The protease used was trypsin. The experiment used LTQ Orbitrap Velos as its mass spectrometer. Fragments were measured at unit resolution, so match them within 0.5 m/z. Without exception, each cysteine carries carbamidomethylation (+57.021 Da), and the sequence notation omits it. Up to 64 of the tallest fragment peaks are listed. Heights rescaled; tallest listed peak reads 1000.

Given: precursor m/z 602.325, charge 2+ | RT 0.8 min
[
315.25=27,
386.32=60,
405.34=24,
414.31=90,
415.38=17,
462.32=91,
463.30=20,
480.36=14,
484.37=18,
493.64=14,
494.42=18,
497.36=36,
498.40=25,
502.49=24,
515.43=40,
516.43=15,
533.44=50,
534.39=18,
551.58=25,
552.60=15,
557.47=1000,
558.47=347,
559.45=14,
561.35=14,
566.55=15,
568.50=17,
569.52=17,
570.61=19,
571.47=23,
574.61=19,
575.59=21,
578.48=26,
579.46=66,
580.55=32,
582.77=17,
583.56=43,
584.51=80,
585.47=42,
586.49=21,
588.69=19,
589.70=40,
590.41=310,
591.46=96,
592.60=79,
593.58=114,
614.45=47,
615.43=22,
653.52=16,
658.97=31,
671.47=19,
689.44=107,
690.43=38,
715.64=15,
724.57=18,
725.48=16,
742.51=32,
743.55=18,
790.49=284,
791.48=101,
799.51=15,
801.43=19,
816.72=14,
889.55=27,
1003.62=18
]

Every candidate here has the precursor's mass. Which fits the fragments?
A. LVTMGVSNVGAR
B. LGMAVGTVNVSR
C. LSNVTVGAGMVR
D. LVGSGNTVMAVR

The answer is LSNVTVGAGMVR, option C.

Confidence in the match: 99%
Matched peaks: 315.25 [b3], 386.32 [a4], 405.34 [y3], 414.31 [b4], 415.38 [b4 iso1], 462.32 [y4], 463.30 [y4 iso1], 497.36 [b5-18], 502.49 [y10^2], 533.44 [y5], 534.39 [y5 iso1], 590.41 [y6], 591.46 [y6 iso1], 593.58 [precursor-18^2], 614.45 [b6], 615.43 [b6 iso1], 689.44 [y7], 690.43 [y7 iso1], 742.51 [b8], 743.55 [b8 iso1], 790.49 [y8], 791.48 [y8 iso1], 889.55 [y9]